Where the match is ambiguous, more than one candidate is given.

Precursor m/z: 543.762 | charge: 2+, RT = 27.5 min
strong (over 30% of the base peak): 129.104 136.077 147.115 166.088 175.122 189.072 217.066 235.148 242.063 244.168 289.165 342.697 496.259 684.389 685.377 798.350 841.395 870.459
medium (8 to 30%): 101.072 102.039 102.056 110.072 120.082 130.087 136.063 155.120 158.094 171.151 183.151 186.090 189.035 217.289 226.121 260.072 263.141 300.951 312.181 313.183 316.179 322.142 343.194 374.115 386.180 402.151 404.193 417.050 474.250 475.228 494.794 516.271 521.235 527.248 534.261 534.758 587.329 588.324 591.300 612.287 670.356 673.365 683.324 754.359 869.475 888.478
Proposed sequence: M(+15.99)SAN(-17.03)PIANGGR, uncertain, 40%
Peaks accounted for: 175.122 y1, 289.165 y3, 474.250 y5, 587.329 y6, 684.389 y7, 342.697 y7²⁺, 798.350 b8, 158.094 y1-NH3, 386.180 y4-NH3, 217.066 b2-H2O, 534.758 parent-H2O²⁺

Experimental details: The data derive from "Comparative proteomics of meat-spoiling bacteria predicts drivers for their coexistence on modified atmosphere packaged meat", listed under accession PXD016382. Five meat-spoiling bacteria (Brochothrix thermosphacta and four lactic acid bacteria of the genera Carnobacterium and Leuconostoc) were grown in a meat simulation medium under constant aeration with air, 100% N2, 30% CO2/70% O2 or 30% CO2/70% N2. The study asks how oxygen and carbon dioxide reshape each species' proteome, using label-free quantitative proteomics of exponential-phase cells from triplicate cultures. Sample conditions: material: bacterial cells; medium: meat simulation medium; time: exponential growth phase. Proteins were cut into peptides with trypsin. Instrument and fragmentation method: Q Exactive HF-X, HCD.